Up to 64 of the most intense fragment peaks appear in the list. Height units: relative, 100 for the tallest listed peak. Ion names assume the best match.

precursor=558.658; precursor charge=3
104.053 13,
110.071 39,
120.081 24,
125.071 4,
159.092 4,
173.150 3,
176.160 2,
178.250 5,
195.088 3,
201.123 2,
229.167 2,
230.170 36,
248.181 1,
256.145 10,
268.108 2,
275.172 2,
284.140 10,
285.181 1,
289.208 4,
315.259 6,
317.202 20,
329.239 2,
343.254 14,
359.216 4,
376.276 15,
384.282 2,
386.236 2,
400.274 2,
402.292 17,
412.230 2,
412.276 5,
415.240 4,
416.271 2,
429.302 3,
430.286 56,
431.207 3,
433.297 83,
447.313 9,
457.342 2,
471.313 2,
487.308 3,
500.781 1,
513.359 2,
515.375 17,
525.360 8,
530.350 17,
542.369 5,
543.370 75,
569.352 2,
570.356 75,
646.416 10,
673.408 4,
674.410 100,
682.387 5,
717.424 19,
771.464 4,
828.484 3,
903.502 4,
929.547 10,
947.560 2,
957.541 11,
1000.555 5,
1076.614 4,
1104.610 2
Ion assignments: b4 (674.410), y2 (433.297), y3 (570.356), b3 (543.370), b2 (430.286), immonium H (110.071), intact tag (230.170), immonium F (120.081), y4 (717.424), a3 (515.375), a2 (402.292), y1 (376.276), b1 (343.254), immonium M (104.053), b6 (957.541), a6 (929.547), internal PW-CO (256.145), a4 (646.416), internal PW (284.140), b3-H2O (525.360), a1 (315.259), b2-H2O (412.276), y6 (1000.555), b5 (771.464), y5 (903.502), immonium W (159.092), y4 2+ (359.216), a7 (1076.614), internal HG (195.088), internal PWF (431.207), b7 (1104.610), internal SL (201.123), y2-NH3 (416.271), y6 2+ (500.781)
Top candidate: (+229.16)-LSLMPWFHGK(+229.16) (confidence 0.99)
Chemical formula: C75[13C]8H126N16[15N]2O16S
Calculated monoisotopic mass: 1672.9529 Da
Matched intensity: 85%
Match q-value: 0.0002
Residues the ladder does not order: none

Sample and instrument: In terms of species, the sample is from Homo sapiens. Conditions of this sample: material: secretome (cell culture supernatant). Protease used: trypsin. The instrument in this experiment was Q Exactive.